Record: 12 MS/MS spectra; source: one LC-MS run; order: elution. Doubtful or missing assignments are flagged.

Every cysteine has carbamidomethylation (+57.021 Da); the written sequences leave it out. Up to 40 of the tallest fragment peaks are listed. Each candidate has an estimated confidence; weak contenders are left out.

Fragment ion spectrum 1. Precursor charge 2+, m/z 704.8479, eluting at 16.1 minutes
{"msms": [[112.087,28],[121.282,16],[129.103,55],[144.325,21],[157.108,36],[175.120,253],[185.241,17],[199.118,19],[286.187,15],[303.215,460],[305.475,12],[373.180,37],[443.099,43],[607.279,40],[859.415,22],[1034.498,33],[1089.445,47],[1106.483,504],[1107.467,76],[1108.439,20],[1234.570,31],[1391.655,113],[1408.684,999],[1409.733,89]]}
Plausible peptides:
- RSEYAPTGEDKR (90%)
PTMs: none
Chemical formula: C58H93N19O22
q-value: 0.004
Annotation: 175.120 y1, 303.215 y2, 373.180 b3, 607.279 b5, 1106.483 b10, 1234.570 b11, 157.108 y1-18, 286.187 y2-17, 1089.445 b10-17, 1408.684 parent, 112.087 immonium R-17

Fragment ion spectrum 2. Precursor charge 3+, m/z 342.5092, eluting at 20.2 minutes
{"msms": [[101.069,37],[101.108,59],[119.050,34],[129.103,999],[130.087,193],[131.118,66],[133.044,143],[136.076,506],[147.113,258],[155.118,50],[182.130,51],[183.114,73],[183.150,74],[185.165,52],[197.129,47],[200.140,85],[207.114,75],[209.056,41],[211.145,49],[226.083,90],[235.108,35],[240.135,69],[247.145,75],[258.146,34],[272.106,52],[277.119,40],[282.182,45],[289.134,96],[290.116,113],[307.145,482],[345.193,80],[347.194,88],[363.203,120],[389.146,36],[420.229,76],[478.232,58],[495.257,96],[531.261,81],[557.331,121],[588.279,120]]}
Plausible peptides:
- KAYDQLCK (99%)
PTMs: only the fixed ones
Chemical formula: C44H72N12O14S
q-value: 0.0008
Annotation: 147.113 y1, 307.145 y2, 420.229 y3, 200.140 b2, 363.203 b3, 478.232 b4, 129.103 y1-18, 130.087 y1-17, 289.134 y2-18, 290.116 y2-17, 531.261 y4-17, 182.130 b2-18, 183.114 b2-17, 345.193 b3-18, 588.279 b5-18, 101.108 a1, 207.114 internal AY-28, 235.108 internal AY, 133.044 immonium C(cam), 136.076 immonium Y

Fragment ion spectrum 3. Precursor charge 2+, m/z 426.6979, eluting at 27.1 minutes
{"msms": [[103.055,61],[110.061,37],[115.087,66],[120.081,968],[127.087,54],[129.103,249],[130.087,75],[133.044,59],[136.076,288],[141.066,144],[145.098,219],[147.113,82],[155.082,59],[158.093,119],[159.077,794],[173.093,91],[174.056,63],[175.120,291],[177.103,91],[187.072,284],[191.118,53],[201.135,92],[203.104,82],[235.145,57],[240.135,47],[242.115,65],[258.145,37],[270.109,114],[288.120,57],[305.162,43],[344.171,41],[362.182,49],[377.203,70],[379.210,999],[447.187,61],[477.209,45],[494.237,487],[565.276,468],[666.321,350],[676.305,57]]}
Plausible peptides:
- DATADGFR (99%)
PTMs: none
Chemical formula: C35H53N11O14
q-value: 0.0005
Annotation: 175.120 y1, 379.210 y3, 494.237 y4, 565.276 y5, 666.321 y6, 187.072 b2, 288.120 b3, 158.093 y1-17, 305.162 y2-17, 362.182 y3-17, 477.209 y4-17, 270.109 b3-18, 159.077 a2, 145.098 internal AT-28, 155.082 internal AT-18, 173.093 internal AT, 120.081 immonium F

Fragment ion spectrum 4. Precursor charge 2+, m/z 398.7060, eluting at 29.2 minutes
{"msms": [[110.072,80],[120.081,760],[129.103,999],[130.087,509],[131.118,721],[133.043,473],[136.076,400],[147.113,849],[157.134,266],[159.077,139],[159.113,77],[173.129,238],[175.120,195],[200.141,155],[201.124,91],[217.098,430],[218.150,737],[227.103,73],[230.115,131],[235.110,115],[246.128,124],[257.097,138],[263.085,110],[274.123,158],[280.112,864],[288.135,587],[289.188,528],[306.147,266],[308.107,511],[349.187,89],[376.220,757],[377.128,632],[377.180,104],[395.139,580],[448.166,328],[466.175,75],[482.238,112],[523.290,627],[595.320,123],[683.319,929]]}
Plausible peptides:
- ICFSAAK (99%)
PTMs: only the fixed ones
Chemical formula: C35H57N9O10S
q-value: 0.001
Annotation: 147.113 y1, 218.150 y2, 289.188 y3, 376.220 y4, 523.290 y5, 683.319 y6, 274.123 b2, 129.103 y1-18, 130.087 y1-17, 200.141 y2-18, 201.124 y2-17, 246.128 a2, 159.077 internal SA, 217.098 internal FS-18, 230.115 internal SAA, 235.110 internal FS, 280.112 internal CF-28, 288.135 internal FSA-18, 306.147 internal FSA, 308.107 internal CF, 377.128 internal CFS-18, 377.180 internal FSAA, 395.139 internal CFS, 466.175 internal CFSA, 120.081 immonium F, 133.043 immonium C(cam)

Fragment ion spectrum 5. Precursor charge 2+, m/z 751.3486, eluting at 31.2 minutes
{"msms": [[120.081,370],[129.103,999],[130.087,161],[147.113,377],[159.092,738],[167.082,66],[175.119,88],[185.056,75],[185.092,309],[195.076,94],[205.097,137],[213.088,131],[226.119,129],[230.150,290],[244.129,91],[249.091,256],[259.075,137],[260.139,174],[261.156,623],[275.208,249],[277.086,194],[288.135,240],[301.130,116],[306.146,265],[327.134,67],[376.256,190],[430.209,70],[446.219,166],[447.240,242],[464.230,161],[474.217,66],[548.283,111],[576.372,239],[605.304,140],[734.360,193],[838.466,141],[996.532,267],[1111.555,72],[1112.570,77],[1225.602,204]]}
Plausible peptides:
- M(+15.99)ENDGTFDSLTKK (99%)
PTMs: oxidation on M1
Chemical formula: C62H100N16O25S
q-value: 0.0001
Annotation: 147.113 y1, 275.208 y2, 376.256 y3, 576.372 y5, 838.466 y7, 996.532 y9, 1111.555 y10, 1225.602 y11, 277.086 b2, 129.103 y1-18, 130.087 y1-17, 213.088 b2-64, 259.075 b2-18, 249.091 a2, 288.135 internal GTF-18, 306.146 internal GTF, 120.081 immonium F

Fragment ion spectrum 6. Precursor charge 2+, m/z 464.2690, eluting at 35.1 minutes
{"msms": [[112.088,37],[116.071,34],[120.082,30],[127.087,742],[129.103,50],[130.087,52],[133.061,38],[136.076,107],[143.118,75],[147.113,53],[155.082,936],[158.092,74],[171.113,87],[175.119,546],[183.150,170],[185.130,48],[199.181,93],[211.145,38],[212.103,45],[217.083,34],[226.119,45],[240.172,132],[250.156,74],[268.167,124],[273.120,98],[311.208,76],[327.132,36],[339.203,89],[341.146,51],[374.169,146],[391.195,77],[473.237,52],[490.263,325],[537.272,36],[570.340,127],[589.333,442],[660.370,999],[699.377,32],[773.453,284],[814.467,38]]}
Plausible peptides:
- GPIAVVTDR (99%)
PTMs: none
Chemical formula: C40H70N12O13
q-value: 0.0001
Annotation: 175.119 y1, 391.195 y3, 490.263 y4, 589.333 y5, 660.370 y6, 773.453 y7, 155.082 b2, 268.167 b3, 339.203 b4, 158.092 y1-17, 273.120 y2-17, 374.169 y3-17, 473.237 y4-17, 250.156 b3-18, 127.087 a2, 240.172 a3, 311.208 a4, 143.118 internal AV-28, 171.113 internal AV, 183.150 internal PI-28, 185.130 internal IA, 211.145 internal PI, 217.083 internal TD, 112.088 immonium R-17

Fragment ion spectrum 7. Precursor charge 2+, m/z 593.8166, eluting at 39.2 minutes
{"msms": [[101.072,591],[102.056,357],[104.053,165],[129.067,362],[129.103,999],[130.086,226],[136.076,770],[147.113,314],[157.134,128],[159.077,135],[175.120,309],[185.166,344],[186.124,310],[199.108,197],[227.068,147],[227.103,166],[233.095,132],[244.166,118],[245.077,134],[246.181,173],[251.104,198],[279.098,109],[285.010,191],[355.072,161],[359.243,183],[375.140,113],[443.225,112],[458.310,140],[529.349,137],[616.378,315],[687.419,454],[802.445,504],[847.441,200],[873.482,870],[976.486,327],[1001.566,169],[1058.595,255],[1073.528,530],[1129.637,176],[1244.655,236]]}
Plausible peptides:
- IPEEELTEVK (99%)
PTMs: none
Chemical formula: C52H87N11O20
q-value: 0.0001
Annotation: 147.113 y1, 246.181 y2, 847.441 y7, 976.486 y8, 1073.528 y9, 129.103 y1-18, 130.086 y1-17, 102.056 immonium E

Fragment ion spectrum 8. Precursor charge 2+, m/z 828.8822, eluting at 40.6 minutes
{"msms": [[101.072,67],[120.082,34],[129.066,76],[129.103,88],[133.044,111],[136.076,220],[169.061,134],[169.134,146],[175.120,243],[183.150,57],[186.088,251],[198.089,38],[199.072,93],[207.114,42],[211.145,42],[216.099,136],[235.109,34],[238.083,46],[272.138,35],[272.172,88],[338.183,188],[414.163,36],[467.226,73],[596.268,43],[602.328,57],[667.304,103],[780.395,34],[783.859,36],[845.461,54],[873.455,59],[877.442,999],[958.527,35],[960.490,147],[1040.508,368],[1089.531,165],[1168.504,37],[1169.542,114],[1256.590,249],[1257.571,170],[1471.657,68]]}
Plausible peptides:
- GQSQSEYPIAEEYR (99%)
PTMs: none
Chemical formula: C71H105N19O27
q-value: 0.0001
Annotation: 175.120 y1, 338.183 y2, 467.226 y3, 596.268 y4, 667.304 y5, 780.395 y6, 877.442 y7, 1040.508 y8, 1169.542 y9, 1256.590 y10, 1471.657 y12, 186.088 b2, 169.061 b2-17, 183.150 internal PI-28, 198.089 internal QS-18, 211.145 internal PI, 216.099 internal QS, 101.072 immonium Q, 136.076 immonium Y

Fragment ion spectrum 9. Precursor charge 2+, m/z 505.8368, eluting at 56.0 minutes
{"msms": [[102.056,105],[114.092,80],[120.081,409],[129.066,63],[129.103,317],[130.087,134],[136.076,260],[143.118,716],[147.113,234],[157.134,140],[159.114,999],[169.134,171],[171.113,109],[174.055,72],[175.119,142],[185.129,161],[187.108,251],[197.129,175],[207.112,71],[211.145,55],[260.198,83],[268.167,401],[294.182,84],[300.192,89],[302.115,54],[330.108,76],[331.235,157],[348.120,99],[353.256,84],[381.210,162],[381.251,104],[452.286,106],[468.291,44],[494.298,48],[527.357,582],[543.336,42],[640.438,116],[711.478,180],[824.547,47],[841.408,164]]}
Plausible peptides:
- TVVAIPVALK (99%)
PTMs: none
Chemical formula: C48H87N11O12
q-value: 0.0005
Annotation: 147.113 y1, 260.198 y2, 331.235 y3, 527.357 y5, 640.438 y6, 711.478 y7, 300.192 b3, 129.103 y1-18, 130.087 y1-17, 268.167 internal PVA, 381.251 internal VAIP

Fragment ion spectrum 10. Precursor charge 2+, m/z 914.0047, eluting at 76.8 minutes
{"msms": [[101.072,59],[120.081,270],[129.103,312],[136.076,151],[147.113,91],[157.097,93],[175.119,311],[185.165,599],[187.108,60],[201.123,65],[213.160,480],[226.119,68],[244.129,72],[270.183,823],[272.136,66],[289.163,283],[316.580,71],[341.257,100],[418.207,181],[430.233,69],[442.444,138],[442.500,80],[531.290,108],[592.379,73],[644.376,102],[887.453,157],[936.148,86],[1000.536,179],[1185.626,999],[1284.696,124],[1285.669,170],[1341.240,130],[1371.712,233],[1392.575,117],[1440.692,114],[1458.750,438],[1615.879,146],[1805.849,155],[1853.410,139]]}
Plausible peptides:
- VIGVSSVGQLNEIIENR (99%)
PTMs: none
Chemical formula: C78H135N23O27
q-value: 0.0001
Annotation: 175.119 y1, 289.163 y2, 418.207 y3, 531.290 y4, 644.376 y5, 887.453 y7, 1000.536 y8, 1185.626 y10, 1284.696 y11, 1371.712 y12, 1458.750 y13, 213.160 b2, 270.183 b3, 272.136 y2-17, 185.165 a2, 129.103 internal GV-28, 157.097 internal GV, 187.108 internal VS, 226.119 internal GVS-18, 244.129 internal GVS, 101.072 immonium Q

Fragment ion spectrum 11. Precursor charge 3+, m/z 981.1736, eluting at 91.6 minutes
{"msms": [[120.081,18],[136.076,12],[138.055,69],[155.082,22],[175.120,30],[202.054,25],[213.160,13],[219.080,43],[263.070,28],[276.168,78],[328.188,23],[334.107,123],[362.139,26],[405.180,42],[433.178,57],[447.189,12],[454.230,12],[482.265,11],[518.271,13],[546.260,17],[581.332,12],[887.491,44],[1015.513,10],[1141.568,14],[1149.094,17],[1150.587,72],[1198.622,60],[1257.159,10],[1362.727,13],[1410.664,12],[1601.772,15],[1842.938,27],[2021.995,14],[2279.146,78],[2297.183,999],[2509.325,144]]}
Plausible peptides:
- AM(+15.99)DVLVPGLGEIIGGSEREDNLAALETR (90%)
PTMs: oxidation on M2
Chemical formula: C124H209N35O45S
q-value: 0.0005
Annotation: 175.120 y1, 276.168 y2, 887.491 y8, 1015.513 y19^2, 2297.183 y22, 1149.094 y22^2, 1198.622 y23^2, 2509.325 y24, 219.080 b2, 334.107 b3, 433.178 b4, 546.260 b5, 1141.568 b22^2, 2279.146 y22-18, 155.082 b2-64, 482.265 b5-64, 581.332 b6-64, 405.180 a4, 213.160 internal VL, 263.070 internal M(+15.99)D, 328.188 internal DVL, 362.139 internal M(+15.99)DV, 454.230 internal PGLGE

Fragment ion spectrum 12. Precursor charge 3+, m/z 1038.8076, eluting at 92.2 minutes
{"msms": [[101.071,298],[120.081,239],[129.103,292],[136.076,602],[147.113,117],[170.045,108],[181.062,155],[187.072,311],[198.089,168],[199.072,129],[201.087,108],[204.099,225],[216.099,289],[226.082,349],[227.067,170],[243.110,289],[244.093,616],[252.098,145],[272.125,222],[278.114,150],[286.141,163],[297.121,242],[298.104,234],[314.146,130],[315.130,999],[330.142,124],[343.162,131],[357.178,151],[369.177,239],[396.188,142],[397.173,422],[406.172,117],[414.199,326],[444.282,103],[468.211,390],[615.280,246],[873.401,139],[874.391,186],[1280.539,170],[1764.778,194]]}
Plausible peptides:
- QDAVAFM(+15.99)EAVKEDAQDIAAEAAYNQSQNA (60%)
Annotation: 204.099 y2, 244.093 b2, 315.130 b3, 414.199 b4, 1764.778 b16, 187.072 y2-17, 314.146 y3-18, 226.082 b2-18, 227.067 b2-17, 297.121 b3-18, 298.104 b3-17, 396.188 b4-18, 397.173 b4-17, 468.211 b5-17, 615.280 b6-17, 101.071 a1, 216.099 a2, 201.087 internal EA, 243.110 internal NQ, 272.125 internal AAE, 278.114 internal YN, 286.141 internal DAV, 330.142 internal NQS, 343.162 internal AAEA, 357.178 internal QDI, 406.172 internal YNQ, 120.081 immonium F, 136.076 immonium Y

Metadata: Sample details: organism: Treponema sp. T19; material: cell pellet. The proteins had been digested by trypsin. Data acquired on Q Exactive.